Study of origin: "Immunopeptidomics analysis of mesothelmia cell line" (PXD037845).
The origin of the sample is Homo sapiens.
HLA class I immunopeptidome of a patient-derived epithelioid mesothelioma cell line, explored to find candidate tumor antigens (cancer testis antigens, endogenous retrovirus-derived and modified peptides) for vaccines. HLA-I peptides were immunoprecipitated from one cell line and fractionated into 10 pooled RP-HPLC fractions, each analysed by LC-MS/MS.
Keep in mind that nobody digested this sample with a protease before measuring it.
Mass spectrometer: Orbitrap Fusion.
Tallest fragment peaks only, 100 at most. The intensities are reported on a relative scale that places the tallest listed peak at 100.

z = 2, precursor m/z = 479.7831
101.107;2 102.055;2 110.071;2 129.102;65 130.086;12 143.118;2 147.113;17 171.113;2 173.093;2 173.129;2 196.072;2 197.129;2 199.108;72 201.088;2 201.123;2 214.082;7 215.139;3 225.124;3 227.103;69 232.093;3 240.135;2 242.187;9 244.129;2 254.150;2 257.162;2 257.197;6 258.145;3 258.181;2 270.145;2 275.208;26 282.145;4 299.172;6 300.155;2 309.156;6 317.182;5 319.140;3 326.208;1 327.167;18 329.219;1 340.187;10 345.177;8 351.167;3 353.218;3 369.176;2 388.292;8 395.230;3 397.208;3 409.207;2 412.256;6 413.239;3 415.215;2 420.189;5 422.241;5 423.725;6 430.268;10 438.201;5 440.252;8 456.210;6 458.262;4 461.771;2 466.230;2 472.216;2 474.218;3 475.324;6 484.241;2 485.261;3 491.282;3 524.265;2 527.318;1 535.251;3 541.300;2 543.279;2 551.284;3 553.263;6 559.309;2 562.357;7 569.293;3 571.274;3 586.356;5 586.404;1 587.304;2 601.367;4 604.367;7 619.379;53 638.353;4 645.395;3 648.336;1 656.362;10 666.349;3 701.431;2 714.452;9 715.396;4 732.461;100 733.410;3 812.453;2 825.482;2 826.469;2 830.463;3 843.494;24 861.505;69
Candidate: PELGSSLKK
Certainty: confident, 99%
Modifications: none
Calculated mass: 957.5495 Da
Precursor mass error: +2.2 ppm
Intensity explained: 75%
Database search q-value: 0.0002
Protein match: WD repeat-containing protein 26 (WDR26, Q9H7D7)
Neutral mass: 957.552 Da
Order not shown by the fragments: none
Interpreted peaks: immonium K (101.107) | immonium E (102.055) | y1-H2O (129.102) | y1-NH3 (130.086) | internal LG-CO (143.118) | y1 (147.113) | internal LG (171.113) | internal SL-CO (173.129) | a2 (199.108) | internal SL (201.123) | internal GSS-H2O (214.082) | b2 (227.103) | internal GSS (232.093) | internal LGS-H2O (240.135) | internal LK (242.187) | y2-H2O (257.197) | internal LGS (258.145) | y2-NH3 (258.181) | y2 (275.208) | internal ELG-H2O (282.145) | internal ELG (300.155) | internal SLK (329.219) | b3 (340.187) | internal LGSS (345.177) | y3 (388.292) | b4 (397.208) | b5-H2O (466.230) | y4 (475.324) | b5 (484.241) | a6 (543.279) | b6-H2O (553.263) | y5 (562.357) | b6 (571.274) | y6-H2O (601.367) | y6 (619.379) | b7-H2O (666.349) | y7-H2O (714.452) | y7 (732.461) | b8 (812.453) | y8-H2O (843.494) | y8 (861.505)